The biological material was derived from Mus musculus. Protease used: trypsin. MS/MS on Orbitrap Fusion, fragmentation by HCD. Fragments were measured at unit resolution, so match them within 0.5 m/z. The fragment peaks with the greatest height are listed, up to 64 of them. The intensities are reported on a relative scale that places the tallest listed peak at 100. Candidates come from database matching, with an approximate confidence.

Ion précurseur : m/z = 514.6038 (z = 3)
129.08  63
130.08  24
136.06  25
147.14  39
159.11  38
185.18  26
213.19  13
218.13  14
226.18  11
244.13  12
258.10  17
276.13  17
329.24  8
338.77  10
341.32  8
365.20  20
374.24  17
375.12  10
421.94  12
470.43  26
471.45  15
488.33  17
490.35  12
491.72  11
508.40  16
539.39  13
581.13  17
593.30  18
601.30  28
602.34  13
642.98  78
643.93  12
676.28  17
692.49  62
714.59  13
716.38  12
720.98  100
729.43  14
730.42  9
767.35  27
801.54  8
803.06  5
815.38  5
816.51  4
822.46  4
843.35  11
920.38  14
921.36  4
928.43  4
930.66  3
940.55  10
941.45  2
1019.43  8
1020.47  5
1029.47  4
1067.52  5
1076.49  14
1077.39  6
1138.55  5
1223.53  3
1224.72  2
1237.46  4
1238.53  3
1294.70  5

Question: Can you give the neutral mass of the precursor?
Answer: 1540.790 Da, which is the difference m/z − 1.00728 multiplied by 3.

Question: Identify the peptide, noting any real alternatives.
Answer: TGVVRYVGETDFAK
Chance of being right: 99%
Also possible: none close

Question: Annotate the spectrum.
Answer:
- y1-18, 129.08
- imm Y, 136.06
- y1, 147.14
- b2, 159.11
- y2, 218.13
- b3, 258.10
- a4, 329.24
- b6(2+), 338.77
- y3, 365.20
- y5, 581.13
- y10(2+), 593.30
- y11(2+), 642.98
- b6, 676.28
- y12(2+), 692.49
- y13(2+), 720.98
- y7, 767.35
- b8-17, 815.38
- y9, 1029.47

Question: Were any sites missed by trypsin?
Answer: Missed cleavage count: 1; located after R5.

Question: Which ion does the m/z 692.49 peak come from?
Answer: The signal at m/z 692.49 is annotated y12(2+): the last 12 residues (VVRYVGETDFAK), charge 2+.

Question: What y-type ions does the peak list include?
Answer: y1, y2, y3, y5, y7, y9, y10, y11, y12 and y13.